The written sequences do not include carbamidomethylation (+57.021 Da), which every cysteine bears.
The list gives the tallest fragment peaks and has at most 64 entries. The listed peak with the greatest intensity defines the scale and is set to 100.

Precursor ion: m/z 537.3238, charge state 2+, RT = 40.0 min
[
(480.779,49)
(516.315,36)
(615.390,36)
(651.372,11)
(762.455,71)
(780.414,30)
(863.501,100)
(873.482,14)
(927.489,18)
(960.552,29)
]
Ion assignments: 480.779 y8++; 516.315 y4; 615.390 y5; 762.455 y6; 863.501 y7; 960.552 y8
Likeliest peptide: LPTFVLIDR
Conf.: very strong, 99%
Modifications: none
Elemental formula: C51H84N12O13
Calculated monoisotopic mass: 1072.6281 Da
Share of listed intensity explained: 81%
Bonds covered: 5 of 8

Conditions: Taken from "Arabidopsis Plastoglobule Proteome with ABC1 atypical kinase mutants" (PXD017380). Sample organism: Arabidopsis thaliana. Conditions of this sample: strain: Col-0; time: 2.5 weeks growth; medium: soil, 16 hour photoperiod. Digestion was done with trypsin. Instrument for these spectra: Q Exactive.